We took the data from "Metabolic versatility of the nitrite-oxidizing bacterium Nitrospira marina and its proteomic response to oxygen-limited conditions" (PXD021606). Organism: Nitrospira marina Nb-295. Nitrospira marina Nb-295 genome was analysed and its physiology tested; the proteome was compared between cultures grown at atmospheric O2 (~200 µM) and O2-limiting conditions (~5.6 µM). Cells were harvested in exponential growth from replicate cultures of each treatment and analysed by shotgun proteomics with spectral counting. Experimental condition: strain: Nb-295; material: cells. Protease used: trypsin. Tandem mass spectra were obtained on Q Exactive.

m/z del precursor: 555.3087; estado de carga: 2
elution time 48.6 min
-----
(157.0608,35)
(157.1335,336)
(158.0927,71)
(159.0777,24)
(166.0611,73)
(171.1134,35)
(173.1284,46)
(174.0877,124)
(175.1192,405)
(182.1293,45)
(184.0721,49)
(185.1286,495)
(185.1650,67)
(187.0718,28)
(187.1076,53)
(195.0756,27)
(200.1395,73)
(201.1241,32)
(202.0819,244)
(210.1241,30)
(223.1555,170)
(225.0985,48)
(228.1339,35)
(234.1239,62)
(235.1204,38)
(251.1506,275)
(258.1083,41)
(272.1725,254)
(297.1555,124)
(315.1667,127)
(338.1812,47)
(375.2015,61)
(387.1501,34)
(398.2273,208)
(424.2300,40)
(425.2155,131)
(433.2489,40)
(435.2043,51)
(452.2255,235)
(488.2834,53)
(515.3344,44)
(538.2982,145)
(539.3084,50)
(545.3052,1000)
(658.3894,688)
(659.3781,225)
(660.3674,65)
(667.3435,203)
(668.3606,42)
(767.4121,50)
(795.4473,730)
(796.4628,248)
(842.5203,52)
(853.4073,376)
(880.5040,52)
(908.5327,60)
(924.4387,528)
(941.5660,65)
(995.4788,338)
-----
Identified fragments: 157.1335 = int(IA-CO); 158.0927 = y1-NH3; 171.1134 = int(IG); 173.1284 = int(SI-CO); 174.0877 = a2; 175.1192 = y1; 184.0721 = b2-H2O; 185.1286 = int(IA); 201.1241 = int(SI); 202.0819 = b2; 223.1555 = int(IH-CO); 251.1506 = int(IH); 297.1555 = b3-H2O; 315.1667 = b3; 338.1812 = int(SIH); 375.2015 = y3; 398.2273 = y7++; 424.2300 = a4; 452.2255 = b4; 488.2834 = y4; 545.3052 = y5; 658.3894 = y6; 795.4473 = y7; 908.5327 = y8
Peptide: NSIHIGIAER [confident, 99%]
Calculated mass: 1108.5989 Da | Mass error: +3.5 ppm | Share of listed intensity explained: 61% | Bond coverage: 7 of 9